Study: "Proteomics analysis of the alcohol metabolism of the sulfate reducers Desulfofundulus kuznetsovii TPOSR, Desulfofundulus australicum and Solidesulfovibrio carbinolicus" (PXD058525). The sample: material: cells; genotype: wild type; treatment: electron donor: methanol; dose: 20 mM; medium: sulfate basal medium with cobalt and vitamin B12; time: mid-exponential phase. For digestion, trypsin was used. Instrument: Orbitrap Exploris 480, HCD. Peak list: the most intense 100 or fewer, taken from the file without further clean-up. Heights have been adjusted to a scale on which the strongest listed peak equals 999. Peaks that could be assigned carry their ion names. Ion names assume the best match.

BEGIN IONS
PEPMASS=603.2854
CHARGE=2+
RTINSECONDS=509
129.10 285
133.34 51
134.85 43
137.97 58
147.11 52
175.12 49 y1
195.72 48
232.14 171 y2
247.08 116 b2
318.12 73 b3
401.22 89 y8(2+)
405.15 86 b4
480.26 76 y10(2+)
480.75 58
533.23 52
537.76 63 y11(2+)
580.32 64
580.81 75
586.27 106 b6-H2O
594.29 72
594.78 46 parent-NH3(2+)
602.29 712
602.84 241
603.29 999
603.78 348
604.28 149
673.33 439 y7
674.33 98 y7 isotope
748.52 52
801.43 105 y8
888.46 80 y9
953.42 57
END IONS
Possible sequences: {"MDASKAPSADGR": "99%"}
PTMs: none; Formula: C47H80N16O19S; Calculated mass: 1204.5506 Da; Mass error: +4.7 ppm; Explained intensity: 32%; Backbone bonds with an ion: 7 of 11; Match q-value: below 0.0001; Measured neutral mass: 1204.556 Da; Stretches of unproven order: A6-D10